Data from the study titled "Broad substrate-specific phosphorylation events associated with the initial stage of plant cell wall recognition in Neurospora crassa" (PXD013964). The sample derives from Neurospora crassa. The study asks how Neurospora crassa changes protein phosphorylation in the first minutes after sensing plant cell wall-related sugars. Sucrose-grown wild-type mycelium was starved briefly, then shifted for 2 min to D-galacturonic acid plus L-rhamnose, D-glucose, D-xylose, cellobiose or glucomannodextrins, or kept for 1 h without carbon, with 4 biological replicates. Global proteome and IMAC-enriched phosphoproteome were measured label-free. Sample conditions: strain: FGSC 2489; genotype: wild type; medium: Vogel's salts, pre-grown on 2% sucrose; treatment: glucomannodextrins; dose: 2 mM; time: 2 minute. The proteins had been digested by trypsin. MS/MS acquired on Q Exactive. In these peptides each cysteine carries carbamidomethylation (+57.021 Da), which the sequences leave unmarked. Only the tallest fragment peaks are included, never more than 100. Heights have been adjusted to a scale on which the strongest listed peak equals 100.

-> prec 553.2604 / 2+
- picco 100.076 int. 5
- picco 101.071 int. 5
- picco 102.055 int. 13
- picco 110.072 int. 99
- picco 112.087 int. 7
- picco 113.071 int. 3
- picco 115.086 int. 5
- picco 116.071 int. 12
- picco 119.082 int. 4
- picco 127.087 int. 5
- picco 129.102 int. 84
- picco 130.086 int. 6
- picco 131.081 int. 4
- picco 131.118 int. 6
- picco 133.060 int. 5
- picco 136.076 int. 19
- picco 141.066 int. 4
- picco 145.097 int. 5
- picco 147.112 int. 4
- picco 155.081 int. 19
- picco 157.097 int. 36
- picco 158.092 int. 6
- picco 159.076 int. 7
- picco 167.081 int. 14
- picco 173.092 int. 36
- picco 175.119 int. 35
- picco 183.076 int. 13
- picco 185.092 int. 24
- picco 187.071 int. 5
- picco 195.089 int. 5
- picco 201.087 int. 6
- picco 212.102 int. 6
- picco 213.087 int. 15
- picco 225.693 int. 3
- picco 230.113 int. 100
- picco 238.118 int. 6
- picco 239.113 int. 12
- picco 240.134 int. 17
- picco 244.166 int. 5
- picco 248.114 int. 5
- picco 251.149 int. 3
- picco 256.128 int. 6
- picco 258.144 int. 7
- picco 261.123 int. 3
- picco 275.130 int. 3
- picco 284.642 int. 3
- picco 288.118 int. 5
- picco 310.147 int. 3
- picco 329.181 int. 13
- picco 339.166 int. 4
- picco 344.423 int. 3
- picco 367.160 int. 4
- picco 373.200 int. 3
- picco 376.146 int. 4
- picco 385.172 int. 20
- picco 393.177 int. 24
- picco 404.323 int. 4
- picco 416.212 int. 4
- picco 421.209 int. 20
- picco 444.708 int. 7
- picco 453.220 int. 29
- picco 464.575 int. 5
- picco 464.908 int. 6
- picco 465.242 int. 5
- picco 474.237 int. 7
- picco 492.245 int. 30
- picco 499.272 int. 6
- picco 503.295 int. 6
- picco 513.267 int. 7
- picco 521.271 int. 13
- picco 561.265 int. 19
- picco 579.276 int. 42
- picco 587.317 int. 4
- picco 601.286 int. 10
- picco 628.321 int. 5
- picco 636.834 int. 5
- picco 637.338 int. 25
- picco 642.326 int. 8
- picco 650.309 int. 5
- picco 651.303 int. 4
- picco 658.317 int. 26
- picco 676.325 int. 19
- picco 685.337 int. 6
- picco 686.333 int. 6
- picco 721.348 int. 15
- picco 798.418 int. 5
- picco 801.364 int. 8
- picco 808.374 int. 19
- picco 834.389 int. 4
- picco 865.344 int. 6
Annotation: 133.060: y1 +N | 230.113: y2 +P | 393.177: y3 +Y | 521.271: y4 +K | 650.309: y5 +E | 721.348: y6 +A | 808.374: y7 +S | 453.220: y8++ +P | 201.087: b2 +EA | 385.172: b4 +PS | 212.102: y2-H2O | 213.087: y2-NH3 | 376.146: y3-NH3 | 444.708: y8-NH3++ | 183.076: b2-H2O | 367.160: b4-H2O | 102.055: a1 | 173.092: a2 | 238.118: int APS-H2O | 256.128: int APS | 288.118: int SAE | 329.181: int AEK | 416.212: int SAEK | 421.209: int EKY | 492.245: int AEKY | 513.267: int PSAEK | 676.325: int PSAEKY | 136.076: immonium Y
Sequences that fit: {"EAPSAEKYPN": "very high"}
Modifications: none; Elemental formula: C48H72N12O18; Monoisotopic mass: 1104.5088 Da; Error: -2.3 ppm; Explained intensity: 40%; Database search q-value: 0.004; From protein: Elongation factor 1-beta (NCU06035, Q7S4F0); Taxon: Neurospora crassa; Stretches of unproven order: E1-A2